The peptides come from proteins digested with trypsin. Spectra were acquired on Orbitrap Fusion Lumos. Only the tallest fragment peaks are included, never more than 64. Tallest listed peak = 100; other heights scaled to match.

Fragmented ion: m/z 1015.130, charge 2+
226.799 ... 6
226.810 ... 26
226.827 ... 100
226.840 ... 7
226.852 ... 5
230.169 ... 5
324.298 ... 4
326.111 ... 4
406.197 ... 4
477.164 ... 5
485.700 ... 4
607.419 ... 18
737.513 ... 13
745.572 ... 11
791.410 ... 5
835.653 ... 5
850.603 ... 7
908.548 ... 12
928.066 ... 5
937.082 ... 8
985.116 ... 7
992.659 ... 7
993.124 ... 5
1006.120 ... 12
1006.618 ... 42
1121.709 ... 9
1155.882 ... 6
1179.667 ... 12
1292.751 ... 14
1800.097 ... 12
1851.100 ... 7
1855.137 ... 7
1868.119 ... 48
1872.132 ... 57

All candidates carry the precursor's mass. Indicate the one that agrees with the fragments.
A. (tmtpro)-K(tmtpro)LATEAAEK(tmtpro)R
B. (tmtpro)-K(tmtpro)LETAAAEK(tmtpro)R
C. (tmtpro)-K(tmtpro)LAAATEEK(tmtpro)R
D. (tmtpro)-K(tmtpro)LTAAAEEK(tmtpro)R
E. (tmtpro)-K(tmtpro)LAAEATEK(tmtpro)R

Chosen: E ((tmtpro)-K(tmtpro)LAAEATEK(tmtpro)R). Matching b and y ions: 7 for A, 7 for B, 8 for C, 7 for D and 10 for E.

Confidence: 99%
Explained peaks: 1006.618 = p-NH3++ | 607.419 = y2 | 1292.751 = y9 | 737.513 = b1 | 1179.667 = y8 | 908.548 = y5 | 1006.120 = p-H2O++ | 1121.709 = b5 | 992.659 = b4 | 1855.137 = b9 | 850.603 = b2 | 928.066 = b9++